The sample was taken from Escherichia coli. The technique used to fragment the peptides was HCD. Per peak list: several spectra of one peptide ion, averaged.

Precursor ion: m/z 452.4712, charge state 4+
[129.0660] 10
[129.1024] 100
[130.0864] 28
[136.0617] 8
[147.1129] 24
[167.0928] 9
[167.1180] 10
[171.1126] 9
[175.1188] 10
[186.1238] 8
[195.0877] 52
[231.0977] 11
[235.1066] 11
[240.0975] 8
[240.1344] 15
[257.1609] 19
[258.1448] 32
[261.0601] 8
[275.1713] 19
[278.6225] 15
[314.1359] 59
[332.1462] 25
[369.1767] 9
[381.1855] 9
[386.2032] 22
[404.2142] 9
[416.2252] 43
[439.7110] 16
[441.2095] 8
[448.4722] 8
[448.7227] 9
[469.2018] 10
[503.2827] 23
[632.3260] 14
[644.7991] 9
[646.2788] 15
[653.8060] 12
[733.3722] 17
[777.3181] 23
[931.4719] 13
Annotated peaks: y1 = 147.11; y2 = 275.17; y3 = 404.21; y4 = 503.28; y5 = 632.33; y6 = 733.37; b2 = 195.09; b3 = 332.15; b4 = 469.20; b4^2 = 235.11; b5^2 = 278.62; y1-18 = 129.10; y1-17 = 130.09; y2-18 = 257.16; y2-17 = 258.14; y3-18 = 386.20; b3-18 = 314.14; a2 = 167.09; a4 = 441.21; int(TE) = 231.10
Call: HGHHSHGNPLTEVEQK - 99%
Intensity explained: 67%
Backbone bonds with an ion: 10 of 15